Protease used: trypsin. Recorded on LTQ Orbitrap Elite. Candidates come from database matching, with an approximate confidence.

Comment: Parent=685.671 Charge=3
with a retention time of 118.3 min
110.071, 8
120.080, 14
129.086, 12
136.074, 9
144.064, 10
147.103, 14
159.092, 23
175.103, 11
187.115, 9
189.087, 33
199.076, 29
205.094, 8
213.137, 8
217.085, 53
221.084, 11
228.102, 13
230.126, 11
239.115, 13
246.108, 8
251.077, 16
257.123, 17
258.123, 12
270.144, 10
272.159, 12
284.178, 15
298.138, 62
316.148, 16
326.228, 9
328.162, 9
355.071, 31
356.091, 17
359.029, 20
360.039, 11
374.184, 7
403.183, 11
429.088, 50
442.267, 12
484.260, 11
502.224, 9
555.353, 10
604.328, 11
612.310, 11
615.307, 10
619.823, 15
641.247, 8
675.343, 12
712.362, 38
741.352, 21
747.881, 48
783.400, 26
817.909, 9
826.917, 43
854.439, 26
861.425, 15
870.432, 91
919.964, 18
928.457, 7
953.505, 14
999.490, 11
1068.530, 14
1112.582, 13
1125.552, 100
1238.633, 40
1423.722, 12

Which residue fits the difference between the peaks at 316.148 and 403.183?
Gap of 87.035 observed, consistent with residue mass 87.032 for serine (S).

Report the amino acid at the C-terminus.
Lysine, written K.

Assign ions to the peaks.
612.310 (y5), 741.352 (y6 +E), 854.439 (y7 +L), 953.505 (y8 +V), 1068.530 (y9 +D), 1125.552 (y10 +G), 1238.633 (y11 +I), 619.823 (y11++), 1423.722 (y13 +GQ), 712.362 (y13++), 747.881 (y14++ +A), 783.400 (y15++ +A), 826.917 (y16++ +S), 870.432 (y17++ +S), 919.964 (y18++ +V), 217.085 (b2 +DT), 316.148 (b3 +V), 403.183 (b4 +S), 675.343 (y12-NH3++), 817.909 (y16-H2O++), 861.425 (y17-H2O++), 298.138 (b3-H2O), 189.087 (a2), 246.108 (int SSA), 257.123 (int AGQ), 328.162 (int AAGQ), 110.071 (imm H)

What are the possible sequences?
DTVSSAAGQIGDVLEQAEHK, probability 99%

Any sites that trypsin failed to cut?
No missed cleavages.